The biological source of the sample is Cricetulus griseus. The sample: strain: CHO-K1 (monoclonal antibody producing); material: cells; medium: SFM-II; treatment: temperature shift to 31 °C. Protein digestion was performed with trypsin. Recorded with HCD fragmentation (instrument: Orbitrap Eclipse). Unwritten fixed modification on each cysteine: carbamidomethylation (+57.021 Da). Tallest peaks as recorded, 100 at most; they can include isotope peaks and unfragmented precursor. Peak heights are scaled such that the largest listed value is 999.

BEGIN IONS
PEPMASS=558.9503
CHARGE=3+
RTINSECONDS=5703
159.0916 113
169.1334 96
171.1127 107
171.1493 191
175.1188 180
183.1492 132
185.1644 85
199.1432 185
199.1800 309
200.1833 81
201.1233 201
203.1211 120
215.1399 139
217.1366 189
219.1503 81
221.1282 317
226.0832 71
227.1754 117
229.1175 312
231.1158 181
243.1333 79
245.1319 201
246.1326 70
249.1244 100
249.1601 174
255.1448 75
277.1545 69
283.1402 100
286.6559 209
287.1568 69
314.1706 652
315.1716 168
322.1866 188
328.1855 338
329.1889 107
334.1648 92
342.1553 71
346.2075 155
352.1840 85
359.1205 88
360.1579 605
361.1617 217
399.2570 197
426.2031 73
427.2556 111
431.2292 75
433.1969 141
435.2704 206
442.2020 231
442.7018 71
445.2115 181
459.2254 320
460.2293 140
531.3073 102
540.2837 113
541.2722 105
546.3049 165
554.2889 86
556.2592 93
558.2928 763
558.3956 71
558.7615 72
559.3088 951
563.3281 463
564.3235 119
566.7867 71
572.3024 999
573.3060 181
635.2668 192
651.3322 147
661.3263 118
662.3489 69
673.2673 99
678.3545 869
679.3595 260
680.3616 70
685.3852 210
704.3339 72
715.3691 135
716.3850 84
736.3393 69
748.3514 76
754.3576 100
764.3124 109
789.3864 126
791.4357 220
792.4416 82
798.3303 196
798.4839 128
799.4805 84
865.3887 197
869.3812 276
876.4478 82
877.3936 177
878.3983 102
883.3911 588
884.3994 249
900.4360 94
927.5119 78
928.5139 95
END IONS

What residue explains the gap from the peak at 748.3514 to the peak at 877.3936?
Observed difference: 129.0422. Matching residue: glutamate (E). Residue mass: 129.0426.

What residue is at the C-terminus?
K (lysine).

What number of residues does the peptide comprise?
15 residues.

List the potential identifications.
IYGADDIELLPEAQK
Confidence: 90%

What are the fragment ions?
249.16 is a2 | 277.15 is b2 | 286.66 is y5(2+) | 287.16 is y5(2+)+i | 346.21 is y3 | 554.29 is y5-H2O | 572.30 is y5 | 573.31 is y5+i | 635.27 is b6 | 662.35 is y12-H2O(2+) | 685.39 is y6 | 748.35 is b7 | 877.39 is b8 | 878.40 is b8+i | 927.51 is y8
Probable co-eluting peptide: PLFHGDSEIDQLFR, charge 3, m/z 558.61; its peaks: 175.12 is y1 | 322.19 is y2 | 435.27 is y3 | 563.33 is y4 | 678.35 is y5 | 791.44 is y6 | 883.39 is b8